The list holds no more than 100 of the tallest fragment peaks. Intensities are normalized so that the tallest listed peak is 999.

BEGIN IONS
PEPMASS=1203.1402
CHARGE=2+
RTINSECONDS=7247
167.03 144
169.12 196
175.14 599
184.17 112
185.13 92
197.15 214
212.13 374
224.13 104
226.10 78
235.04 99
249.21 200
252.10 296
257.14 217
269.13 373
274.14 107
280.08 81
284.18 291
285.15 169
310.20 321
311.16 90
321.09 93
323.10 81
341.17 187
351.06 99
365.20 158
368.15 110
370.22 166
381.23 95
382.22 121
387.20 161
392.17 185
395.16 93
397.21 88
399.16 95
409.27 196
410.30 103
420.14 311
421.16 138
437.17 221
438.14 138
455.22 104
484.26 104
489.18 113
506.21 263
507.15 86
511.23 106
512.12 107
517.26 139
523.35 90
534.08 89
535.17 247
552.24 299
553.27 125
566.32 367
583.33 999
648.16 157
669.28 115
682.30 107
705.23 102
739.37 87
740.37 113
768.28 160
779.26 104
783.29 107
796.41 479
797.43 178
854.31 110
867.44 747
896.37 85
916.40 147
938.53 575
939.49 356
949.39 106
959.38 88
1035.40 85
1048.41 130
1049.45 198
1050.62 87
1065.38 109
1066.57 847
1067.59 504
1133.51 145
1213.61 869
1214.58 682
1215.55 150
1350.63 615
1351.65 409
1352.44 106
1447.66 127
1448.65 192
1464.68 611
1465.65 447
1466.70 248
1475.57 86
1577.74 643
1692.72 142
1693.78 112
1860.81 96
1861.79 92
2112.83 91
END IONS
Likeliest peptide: LYPNGPADINHFQAAGGVPVLVR (prob. 0.99)
Mods: none; Elemental formula: C110H169N31O30; Calculated mass: 2404.2652 Da; Precursor mass error: +0.3 ppm; Explained intensity: 53%; Backbone bonds with an ion: 17 of 22; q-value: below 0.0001; From protein: Phosphogluconate dehydratase (edd, P0ADF7); Protein positions: 336-358; Measured neutral mass: 2404.266 Da
Peak identities: 175.14 y1, 249.21 a2, 257.14 y2-NH3, 274.14 y2, 387.20 y3, 517.26 a5, 566.32 y5-NH3, 583.33 y5, 682.30 y6, 739.37 y7, 796.41 y8, 797.43 y8 isotope, 867.44 y9, 938.53 y10, 939.49 y10 isotope, 959.38 y19 2+, 1066.57 y11, 1067.59 y11 isotope, 1213.61 y12, 1214.58 y12 isotope, 1350.63 y13, 1351.65 y13 isotope, 1447.66 y14-NH3, 1464.68 y14, 1465.65 y14 isotope, 1577.74 y15, 1692.72 y16, 1693.78 y16 isotope, 1860.81 y18, 1861.79 y18 isotope

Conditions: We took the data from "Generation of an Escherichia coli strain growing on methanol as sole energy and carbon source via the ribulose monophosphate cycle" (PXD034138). Sample source (organism): Escherichia coli. Conditions of this sample: material: cells. Protease: trypsin. Spectrometer: Orbitrap Fusion Lumos. Fragment tolerance: 0.5 m/z.